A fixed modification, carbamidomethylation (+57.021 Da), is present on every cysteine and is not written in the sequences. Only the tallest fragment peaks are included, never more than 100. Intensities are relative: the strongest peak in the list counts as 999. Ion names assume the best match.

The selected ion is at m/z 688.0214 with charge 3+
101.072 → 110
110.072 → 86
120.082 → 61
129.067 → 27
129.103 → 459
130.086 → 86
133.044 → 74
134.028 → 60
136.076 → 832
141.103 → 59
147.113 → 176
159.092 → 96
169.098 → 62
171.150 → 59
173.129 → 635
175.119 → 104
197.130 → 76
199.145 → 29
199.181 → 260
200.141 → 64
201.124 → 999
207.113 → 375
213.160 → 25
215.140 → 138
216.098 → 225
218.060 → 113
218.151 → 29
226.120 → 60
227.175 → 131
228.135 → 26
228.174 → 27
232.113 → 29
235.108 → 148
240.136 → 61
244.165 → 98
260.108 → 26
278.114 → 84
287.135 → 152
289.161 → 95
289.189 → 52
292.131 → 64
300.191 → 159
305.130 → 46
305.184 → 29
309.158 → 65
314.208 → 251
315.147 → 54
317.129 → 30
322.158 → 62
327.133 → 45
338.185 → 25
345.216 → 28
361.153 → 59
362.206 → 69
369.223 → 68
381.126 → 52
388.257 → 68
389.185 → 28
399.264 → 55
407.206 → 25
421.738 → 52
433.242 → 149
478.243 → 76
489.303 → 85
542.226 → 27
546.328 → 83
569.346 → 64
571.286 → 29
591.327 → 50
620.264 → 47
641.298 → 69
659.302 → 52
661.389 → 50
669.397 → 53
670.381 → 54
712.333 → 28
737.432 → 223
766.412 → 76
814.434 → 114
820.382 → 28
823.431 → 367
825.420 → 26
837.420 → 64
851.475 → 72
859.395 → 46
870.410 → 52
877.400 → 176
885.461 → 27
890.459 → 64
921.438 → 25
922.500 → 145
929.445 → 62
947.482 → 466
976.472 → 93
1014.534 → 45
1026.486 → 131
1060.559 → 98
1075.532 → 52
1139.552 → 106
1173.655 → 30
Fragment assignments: 101.07 imm Q | 110.07 imm H | 129.10 y1-H2O | 130.09 y1-NH3 | 136.08 imm Y | 147.11 y1 | 159.09 imm W | 228.17 b2 | 314.21 y3-NH3 | 369.22 y7++ | 569.35 y5 | 737.43 y7 | 851.48 y8 | 885.46 b7 | 1014.53 y9
Candidate: VKWQQSQYYNPATHALK (0.90)
PTMs: none; Formula: C95H140N26O26; Precursor error: -0.4 ppm; Explained intensity: 24%; Organism: Neurospora crassa

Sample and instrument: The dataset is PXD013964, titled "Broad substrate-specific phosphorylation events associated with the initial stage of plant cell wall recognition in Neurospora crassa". organism=Neurospora crassa. The sample: strain: FGSC 2489; genotype: wild type; medium: Vogel's salts, pre-grown on 2% sucrose; treatment: D-galacturonic acid + L-rhamnose; dose: 1 mM each; time: 2 minute. enzyme=trypsin. Acquisition was done on Q Exactive.